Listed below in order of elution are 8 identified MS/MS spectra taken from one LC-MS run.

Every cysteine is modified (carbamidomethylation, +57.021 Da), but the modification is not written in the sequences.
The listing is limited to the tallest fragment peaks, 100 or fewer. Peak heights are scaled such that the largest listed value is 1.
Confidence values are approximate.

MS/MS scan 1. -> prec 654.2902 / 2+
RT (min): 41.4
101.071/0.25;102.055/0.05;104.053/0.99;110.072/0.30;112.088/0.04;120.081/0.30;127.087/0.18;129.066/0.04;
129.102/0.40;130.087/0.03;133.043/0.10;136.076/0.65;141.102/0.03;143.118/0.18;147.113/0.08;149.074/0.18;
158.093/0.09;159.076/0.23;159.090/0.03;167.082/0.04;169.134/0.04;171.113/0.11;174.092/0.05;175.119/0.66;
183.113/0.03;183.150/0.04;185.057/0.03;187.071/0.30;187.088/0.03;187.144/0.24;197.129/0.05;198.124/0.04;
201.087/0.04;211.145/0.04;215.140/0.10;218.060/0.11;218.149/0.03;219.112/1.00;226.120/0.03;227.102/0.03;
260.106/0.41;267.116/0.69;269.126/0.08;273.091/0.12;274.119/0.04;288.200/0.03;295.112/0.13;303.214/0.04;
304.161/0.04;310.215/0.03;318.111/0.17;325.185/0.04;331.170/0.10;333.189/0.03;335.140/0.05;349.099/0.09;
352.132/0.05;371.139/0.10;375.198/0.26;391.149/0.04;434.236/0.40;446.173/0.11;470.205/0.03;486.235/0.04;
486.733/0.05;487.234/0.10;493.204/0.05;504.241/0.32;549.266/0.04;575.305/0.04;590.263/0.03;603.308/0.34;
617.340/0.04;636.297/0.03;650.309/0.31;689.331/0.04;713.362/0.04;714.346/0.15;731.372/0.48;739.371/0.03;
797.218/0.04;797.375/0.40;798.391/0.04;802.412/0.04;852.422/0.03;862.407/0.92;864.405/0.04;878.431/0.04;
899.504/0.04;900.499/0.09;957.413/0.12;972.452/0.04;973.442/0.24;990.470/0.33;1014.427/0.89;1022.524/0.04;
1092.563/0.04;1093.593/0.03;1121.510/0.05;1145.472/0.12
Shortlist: {"DAMQMQVEAER": "99%"}
Formula: C51H86N16O20S2; Backbone bonds with an ion: 9 of 10
Fragment ions: 175.119: y1 +R, 304.161: y2 +E, 375.198: y3 +A, 504.241: y4 +E, 603.308: y5 +V, 731.372: y6 +Q, 862.407: y7 +M, 990.470: y8 +Q, 1121.510: y9 +M, 187.071: b2 +DA, 318.111: b3 +M, 446.173: b4 +Q, 158.093: y1-NH3, 486.235: y4-H2O, 713.362: y6-H2O, 714.346: y6-NH3, 972.452: y8-H2O, 973.442: y8-NH3, 486.733: y8-H2O^2, 159.076: a2, 391.149: internal MQM, 487.234: internal QMQV, 101.071: Q immonium, 102.055: E immonium, 104.053: M immonium, 112.088: R-NH3 immonium

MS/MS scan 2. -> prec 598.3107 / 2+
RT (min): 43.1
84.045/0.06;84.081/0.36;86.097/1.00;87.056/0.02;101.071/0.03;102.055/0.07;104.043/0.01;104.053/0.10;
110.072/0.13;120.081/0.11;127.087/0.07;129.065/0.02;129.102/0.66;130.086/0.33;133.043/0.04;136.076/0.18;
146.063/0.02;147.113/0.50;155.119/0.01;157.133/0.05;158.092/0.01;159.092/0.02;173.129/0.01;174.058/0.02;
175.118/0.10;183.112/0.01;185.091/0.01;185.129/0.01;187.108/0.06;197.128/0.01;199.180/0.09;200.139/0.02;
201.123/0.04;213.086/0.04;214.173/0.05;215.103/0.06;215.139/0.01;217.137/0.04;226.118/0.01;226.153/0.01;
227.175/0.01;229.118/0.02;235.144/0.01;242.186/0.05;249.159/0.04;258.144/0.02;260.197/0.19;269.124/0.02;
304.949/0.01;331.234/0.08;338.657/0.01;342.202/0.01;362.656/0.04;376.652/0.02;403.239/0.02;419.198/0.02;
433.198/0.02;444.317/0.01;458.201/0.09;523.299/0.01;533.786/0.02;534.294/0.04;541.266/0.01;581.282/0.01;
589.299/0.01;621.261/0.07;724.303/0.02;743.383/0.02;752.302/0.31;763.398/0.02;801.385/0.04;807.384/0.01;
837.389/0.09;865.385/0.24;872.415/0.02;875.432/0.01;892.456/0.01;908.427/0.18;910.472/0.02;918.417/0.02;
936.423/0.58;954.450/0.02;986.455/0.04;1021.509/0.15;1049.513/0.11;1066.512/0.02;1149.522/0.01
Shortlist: {"ERGDYMLAIK": "99%"}
Formula: C52H86N14O16S; Backbone bonds with an ion: 8 of 9
Fragment ions: 147.113: y1 +K, 260.197: y2 +I, 331.234: y3 +A, 444.317: y4 +L, 910.472: y8, 533.786: y9^2 +R, 458.201: b4, 621.261: b5 +Y, 752.302: b6 +M, 376.652: b6^2, 865.385: b7 +L, 433.198: b7^2, 936.423: b8 +A, 1049.513: b9 +I, 129.102: y1-H2O, 130.086: y1-NH3, 242.186: y2-H2O, 892.456: y8-H2O, 269.124: b2-NH3, 918.417: b8-H2O, 102.055: a1, 724.303: a6, 837.389: a7, 908.427: a8, 1021.509: a9, 589.299: prec-H2O^2, 157.133: internal LA-CO, 185.129: internal LA, 84.045: E-H2O immonium, 84.081: K-NH3 immonium, 86.097: L/I immonium, 104.053: M immonium, 136.076: Y immonium

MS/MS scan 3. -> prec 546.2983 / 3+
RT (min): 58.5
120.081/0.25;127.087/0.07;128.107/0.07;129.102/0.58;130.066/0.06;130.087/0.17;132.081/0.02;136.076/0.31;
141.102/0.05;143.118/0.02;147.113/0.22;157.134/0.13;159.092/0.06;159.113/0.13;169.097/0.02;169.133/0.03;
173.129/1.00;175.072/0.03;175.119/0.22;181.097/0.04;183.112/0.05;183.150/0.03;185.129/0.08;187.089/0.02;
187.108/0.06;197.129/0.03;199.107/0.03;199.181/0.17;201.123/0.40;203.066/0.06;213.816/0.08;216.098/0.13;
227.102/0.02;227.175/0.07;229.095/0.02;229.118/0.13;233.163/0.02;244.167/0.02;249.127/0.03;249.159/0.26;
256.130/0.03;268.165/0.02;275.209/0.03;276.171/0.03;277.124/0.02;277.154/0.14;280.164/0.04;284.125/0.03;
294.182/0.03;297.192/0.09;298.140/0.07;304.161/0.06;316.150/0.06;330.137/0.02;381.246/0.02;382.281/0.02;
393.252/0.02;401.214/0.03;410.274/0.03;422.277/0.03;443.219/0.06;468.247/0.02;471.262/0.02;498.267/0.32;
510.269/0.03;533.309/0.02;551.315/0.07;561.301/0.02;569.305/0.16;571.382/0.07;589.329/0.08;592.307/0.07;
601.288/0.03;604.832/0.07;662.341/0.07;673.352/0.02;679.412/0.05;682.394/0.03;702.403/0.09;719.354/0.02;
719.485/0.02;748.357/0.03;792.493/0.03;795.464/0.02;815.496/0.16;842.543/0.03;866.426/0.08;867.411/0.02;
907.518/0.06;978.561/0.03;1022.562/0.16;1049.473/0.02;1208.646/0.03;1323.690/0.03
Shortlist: {"SLIDSVDDLKEFKK": "99%"}
Formula: C73H121N17O25; Backbone bonds with an ion: 11 of 13
Fragment ions: 147.113: y1 +K, 275.209: y2 +K, 422.277: y3 +F, 551.315: y4 +E, 679.412: y5 +K, 792.493: y6 +L, 907.518: y7 +D, 1022.562: y8 +D, 1208.646: y10 +SV, 604.832: y10^2, 1323.690: y11 +D, 662.341: y11^2, 201.123: b2 +SL, 129.102: y1-H2O, 130.087: y1-NH3, 533.309: y4-H2O, 183.112: b2-H2O, 173.129: a2, 298.140: internal IDS-H2O, 316.150: internal IDS, 120.081: F immonium

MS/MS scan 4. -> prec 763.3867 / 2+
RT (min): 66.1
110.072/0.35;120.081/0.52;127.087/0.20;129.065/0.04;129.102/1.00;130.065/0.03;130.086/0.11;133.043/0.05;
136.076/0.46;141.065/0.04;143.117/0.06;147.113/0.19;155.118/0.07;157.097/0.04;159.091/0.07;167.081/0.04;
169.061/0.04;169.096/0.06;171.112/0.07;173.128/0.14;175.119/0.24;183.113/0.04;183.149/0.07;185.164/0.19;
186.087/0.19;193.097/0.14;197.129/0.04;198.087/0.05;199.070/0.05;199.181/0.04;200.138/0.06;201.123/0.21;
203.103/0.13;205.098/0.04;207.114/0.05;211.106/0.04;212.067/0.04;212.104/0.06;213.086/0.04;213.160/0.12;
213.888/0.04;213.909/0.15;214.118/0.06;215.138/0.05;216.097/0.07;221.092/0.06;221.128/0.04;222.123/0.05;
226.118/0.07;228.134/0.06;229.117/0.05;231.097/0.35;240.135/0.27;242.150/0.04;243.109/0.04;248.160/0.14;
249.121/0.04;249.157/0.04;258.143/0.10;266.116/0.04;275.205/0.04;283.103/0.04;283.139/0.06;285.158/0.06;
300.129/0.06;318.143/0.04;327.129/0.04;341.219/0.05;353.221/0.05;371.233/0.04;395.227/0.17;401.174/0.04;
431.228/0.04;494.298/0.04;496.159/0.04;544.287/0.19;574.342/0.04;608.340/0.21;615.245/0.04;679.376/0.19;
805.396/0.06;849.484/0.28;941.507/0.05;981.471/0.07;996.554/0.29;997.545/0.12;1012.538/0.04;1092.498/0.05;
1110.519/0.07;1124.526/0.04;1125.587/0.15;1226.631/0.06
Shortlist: {"ANNTEFGLAGGVFTK": "99%"}
Formula: C68H104N18O22; Backbone bonds with an ion: 11 of 14
Fragment ions: 147.113: y1 +K, 248.160: y2 +T, 395.227: y3 +F, 494.298: y4 +V, 608.340: y6 +GG, 679.376: y7 +A, 849.484: y9 +GL, 996.554: y10 +F, 1125.587: y11 +E, 1226.631: y12 +T, 186.087: b2 +AN, 300.129: b3 +N, 401.174: b4 +T, 129.102: y1-H2O, 130.086: y1-NH3, 169.061: b2-NH3, 283.103: b3-NH3, 214.118: internal GGV, 242.150: internal GLA, 285.158: internal AGGV, 120.081: F immonium

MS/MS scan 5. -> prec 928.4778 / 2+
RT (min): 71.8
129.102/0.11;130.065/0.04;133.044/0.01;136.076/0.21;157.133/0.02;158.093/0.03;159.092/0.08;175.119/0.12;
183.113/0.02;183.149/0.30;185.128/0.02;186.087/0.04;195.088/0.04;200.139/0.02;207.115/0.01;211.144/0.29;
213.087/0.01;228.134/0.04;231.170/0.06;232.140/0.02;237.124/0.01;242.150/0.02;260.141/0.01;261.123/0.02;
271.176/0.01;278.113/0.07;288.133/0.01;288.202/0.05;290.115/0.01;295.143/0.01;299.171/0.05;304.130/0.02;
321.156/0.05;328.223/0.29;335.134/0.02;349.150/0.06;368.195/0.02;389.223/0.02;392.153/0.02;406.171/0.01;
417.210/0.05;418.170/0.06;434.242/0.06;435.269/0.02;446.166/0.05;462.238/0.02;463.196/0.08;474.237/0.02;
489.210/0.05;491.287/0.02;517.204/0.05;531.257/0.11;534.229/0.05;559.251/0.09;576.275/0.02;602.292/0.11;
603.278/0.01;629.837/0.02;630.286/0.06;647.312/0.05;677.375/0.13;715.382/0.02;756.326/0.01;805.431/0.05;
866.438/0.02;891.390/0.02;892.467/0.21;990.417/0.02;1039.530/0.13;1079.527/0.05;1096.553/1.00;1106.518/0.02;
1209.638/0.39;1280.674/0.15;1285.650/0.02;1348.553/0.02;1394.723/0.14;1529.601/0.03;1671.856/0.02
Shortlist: {"LAGGYNAIGFSQGGQFLR": "99%"}
Formula: C84H126N24O24; Backbone bonds with an ion: 14 of 17
Fragment ions: 175.119: y1 +R, 288.202: y2 +L, 435.269: y3 +F, 677.375: y6 +GGQ, 805.431: y7 +Q, 892.467: y8 +S, 1039.530: y9 +F, 1096.553: y10 +G, 1209.638: y11 +I, 1280.674: y12 +A, 1394.723: y13 +N, 185.128: b2 +LA, 242.150: b3 +G, 299.171: b4 +G, 462.238: b5 +Y, 576.275: b6 +N, 647.312: b7 +A, 158.093: y1-NH3, 271.176: y2-NH3, 1079.527: y10-NH3, 559.251: b6-NH3, 630.286: b7-NH3, 157.133: a2, 434.242: a5, 186.087: internal NA, 278.113: internal YN, 335.134: internal GYN, 349.150: internal YNA, 392.153: internal GGYN, 406.171: internal GYNA, 136.076: Y immonium

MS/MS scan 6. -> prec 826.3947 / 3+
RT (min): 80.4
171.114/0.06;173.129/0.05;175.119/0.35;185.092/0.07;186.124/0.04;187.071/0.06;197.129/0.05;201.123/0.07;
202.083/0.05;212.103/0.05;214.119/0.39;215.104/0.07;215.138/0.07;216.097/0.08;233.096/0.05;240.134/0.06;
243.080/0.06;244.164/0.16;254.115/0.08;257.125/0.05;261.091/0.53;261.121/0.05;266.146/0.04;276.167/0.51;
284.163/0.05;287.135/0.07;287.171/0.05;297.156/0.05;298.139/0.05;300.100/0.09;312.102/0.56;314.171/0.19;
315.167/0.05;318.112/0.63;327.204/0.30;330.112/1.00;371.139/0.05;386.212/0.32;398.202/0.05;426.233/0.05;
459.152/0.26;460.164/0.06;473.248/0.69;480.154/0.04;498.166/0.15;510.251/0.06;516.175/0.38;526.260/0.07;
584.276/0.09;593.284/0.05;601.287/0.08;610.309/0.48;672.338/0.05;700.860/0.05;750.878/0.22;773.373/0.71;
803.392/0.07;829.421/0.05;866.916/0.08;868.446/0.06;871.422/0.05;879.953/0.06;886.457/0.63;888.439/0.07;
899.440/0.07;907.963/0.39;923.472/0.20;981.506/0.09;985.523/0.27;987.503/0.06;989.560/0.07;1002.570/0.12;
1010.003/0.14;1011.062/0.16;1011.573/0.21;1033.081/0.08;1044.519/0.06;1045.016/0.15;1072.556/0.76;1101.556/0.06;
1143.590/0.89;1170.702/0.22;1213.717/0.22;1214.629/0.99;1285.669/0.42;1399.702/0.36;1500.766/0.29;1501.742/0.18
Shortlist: {"(-17.03)-QSMEGFGGSLTNAAASVIYHSPNR": "90%"}
Formula: C106H161N31O36S; Backbone bonds with an ion: 17 of 23
Fragment ions: 175.119: y1 +R, 386.212: y3 +PN, 473.248: y4 +S, 610.309: y5 +H, 773.373: y6 +Y, 886.457: y7 +I, 985.523: y8 +V, 1072.556: y9 +S, 1143.590: y10 +A, 1214.629: y11 +A, 1285.669: y12 +A, 1399.702: y13 +N, 1500.766: y14 +T, 750.878: y14^2, 907.963: y18^2, 981.506: y19^2 +F, 1010.003: y20^2 +G, 330.112: b3 +(-17.03)-QSM, 459.152: b4 +E, 516.175: b5 +G, 593.284: y5-NH3, 868.446: y7-H2O, 899.440: y18-NH3^2, 312.102: b3-H2O, 498.166: b5-H2O, 173.129: internal SL-CO, 185.092: internal SP, 187.071: internal EG, 197.129: internal LT-H2O, 201.123: internal SL, 202.083: internal GGS, 212.103: internal PN, 214.119: internal AAA, 215.138: internal LT, 216.097: internal TN, 233.096: internal ME-CO, 243.080: internal ME-H2O, 257.125: internal NAA, 261.091: internal ME, 287.135: internal TNA, 300.100: internal MEG-H2O, 315.167: internal GGSL, 318.112: internal MEG

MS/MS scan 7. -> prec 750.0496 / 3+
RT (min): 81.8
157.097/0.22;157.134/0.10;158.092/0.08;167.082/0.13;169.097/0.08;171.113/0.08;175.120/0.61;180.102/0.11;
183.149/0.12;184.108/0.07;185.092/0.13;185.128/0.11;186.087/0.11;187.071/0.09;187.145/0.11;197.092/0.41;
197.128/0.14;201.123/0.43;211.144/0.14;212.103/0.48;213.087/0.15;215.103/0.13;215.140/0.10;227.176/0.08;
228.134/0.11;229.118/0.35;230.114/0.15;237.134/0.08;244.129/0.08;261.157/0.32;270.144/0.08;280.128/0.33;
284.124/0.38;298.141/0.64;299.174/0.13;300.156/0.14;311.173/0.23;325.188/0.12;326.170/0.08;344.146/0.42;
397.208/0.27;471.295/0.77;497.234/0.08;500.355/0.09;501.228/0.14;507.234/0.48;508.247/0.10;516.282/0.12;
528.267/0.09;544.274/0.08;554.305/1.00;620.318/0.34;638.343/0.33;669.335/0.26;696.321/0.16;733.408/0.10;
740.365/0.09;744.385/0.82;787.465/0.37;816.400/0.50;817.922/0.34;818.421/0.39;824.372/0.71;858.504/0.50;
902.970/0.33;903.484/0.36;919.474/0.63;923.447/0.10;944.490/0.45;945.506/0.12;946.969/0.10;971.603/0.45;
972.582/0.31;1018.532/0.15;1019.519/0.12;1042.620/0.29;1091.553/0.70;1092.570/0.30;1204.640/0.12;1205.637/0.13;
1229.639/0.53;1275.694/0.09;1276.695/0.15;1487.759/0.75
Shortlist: {"(+42.01)-ATTQGLFPDALFKFDHLER": "99%"}
Formula: C104H154N26O30; Backbone bonds with an ion: 13 of 18
Fragment ions: 175.120: y1 +R, 554.305: y4 +HLE, 669.335: y5 +D, 816.400: y6 +F, 944.490: y7 +K, 1091.553: y8 +F, 1204.640: y9 +L, 1275.694: y10 +A, 638.343: y10^2, 1487.759: y12 +PD, 744.385: y12^2, 817.922: y13^2 +F, 902.970: y15^2 +GL, 215.103: b2 +(+42.01)-AT, 501.228: b5 +TQG, 158.092: y1-NH3, 326.170: y5-H2O^2, 197.092: b2-H2O, 298.141: b3-H2O, 284.124: internal PDA, 300.156: internal DAL, 397.208: internal PDAL, 544.274: internal PDALF, 818.421: y13^2 iso1, 1205.637: y9 iso1

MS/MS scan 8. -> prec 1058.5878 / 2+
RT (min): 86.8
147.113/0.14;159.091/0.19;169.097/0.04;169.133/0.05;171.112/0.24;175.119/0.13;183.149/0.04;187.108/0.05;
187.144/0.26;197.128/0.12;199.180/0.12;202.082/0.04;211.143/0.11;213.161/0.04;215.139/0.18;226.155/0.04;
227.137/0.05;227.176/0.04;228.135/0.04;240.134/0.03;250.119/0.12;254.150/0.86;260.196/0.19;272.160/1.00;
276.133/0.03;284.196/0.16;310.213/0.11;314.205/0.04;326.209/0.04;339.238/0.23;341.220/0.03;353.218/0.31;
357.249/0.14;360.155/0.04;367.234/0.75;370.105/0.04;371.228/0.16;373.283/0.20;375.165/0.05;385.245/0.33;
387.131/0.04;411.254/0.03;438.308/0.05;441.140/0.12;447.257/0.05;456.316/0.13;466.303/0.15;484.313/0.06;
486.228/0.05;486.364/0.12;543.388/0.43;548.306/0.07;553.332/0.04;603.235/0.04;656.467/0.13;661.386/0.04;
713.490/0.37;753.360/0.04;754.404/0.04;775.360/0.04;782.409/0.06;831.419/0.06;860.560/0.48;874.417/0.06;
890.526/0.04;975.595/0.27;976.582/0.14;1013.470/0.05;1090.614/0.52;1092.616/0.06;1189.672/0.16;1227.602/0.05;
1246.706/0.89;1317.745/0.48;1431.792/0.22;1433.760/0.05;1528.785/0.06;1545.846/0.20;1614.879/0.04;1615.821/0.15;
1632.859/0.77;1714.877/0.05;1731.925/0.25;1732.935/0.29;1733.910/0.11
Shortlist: {"GLTIVSNNAGVDDFGLGLLLK": "99%"}
Formula: C95H158N24O30; Backbone bonds with an ion: 19 of 20
Fragment ions: 147.113: y1 +K, 260.196: y2 +L, 373.283: y3 +L, 486.364: y4 +L, 543.388: y5 +G, 656.467: y6 +L, 713.490: y7 +G, 860.560: y8 +F, 975.595: y9 +D, 1090.614: y10 +D, 1189.672: y11 +V, 1246.706: y12 +G, 1317.745: y13 +A, 1431.792: y14 +N, 1545.846: y15 +N, 1632.859: y16 +S, 1731.925: y17 +V, 171.112: b2 +GL, 272.160: b3 +T, 385.245: b4 +I, 484.313: b5 +V, 1528.785: y15-NH3, 1615.821: y16-NH3, 254.150: b3-H2O, 367.234: b4-H2O, 466.303: b5-H2O, 553.332: b6-H2O, 782.409: b8-NH3, 357.249: a4, 456.316: a5, 169.097: internal VS-H2O, 187.108: internal VS, 187.144: internal LT-CO, 197.128: internal LT-H2O, 199.180: internal LL-CO, 202.082: internal SN, 213.161: internal IV, 215.139: internal LT, 227.176: internal LL, 228.135: internal AGV, 284.196: internal LGL, 314.205: internal TIV, 341.220: internal GLGL, 1732.935: y17 iso1

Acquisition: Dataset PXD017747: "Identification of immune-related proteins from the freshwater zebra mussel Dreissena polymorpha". Species: Dreissena polymorpha. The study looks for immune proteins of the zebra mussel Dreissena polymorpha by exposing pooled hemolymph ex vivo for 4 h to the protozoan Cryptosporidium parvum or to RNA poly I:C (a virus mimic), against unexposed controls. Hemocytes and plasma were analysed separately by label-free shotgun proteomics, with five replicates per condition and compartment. The digestion used trypsin. The mass spectrometer used for acquisition was Q Exactive HF.